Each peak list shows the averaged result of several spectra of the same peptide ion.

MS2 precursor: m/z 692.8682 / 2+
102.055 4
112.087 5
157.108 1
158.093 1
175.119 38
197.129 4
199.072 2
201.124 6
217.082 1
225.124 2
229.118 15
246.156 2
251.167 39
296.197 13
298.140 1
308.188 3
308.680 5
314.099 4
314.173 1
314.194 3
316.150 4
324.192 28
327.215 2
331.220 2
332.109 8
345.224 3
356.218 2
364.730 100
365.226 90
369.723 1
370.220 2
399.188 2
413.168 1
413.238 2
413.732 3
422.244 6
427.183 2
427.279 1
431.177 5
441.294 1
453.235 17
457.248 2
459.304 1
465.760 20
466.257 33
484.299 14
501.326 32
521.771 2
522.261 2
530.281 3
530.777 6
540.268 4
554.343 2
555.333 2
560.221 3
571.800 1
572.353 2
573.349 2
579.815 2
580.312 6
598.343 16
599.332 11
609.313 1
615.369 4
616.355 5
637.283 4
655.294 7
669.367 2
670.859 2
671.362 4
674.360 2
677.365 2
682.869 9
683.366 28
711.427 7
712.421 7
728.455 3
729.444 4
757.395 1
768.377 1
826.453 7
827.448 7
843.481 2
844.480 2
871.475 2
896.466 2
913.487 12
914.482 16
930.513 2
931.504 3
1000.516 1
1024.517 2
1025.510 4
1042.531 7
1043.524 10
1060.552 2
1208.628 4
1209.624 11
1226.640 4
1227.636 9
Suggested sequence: QNVEADINGLRR
Chance of being right: 0.99
Alternative assignments: none in contention
Modified residues: none; Molecular formula: C56H97N21O20; Calculated mass: 1383.7219 Da; Backbone bonds with an ion: 6 of 11; Protein's organism: Homo sapiens
Fragment ions: 175.119 [y_1+], 331.220 [y_2+], 501.326 [y_4+], 615.369 [y_5+], 728.455 [y_6+], 364.730 [y_6++], 843.481 [y_7+], 422.244 [y_7++], 157.108 [y_1-H2O+], 158.093 [y_1-NH3+], 314.194 [y_2-NH3+], 427.279 [y_3-NH3+], 484.299 [y_4-NH3+], 598.343 [y_5-NH3+], 711.427 [y_6-NH3+], 356.218 [y_6-NH3++], 826.453 [y_7-NH3+], 413.238 [y_7-H2O++], 413.732 [y_7-NH3++], 327.215 [internal GLR], 102.055 [imm. E], 112.087 [imm. R-NH3], 365.226 [y_6++ isotope], 827.448 [y_7-NH3+ isotope], 844.480 [y_7+ isotope]

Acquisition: This one is from Homo sapiens. Precursors were fragmented using HCD.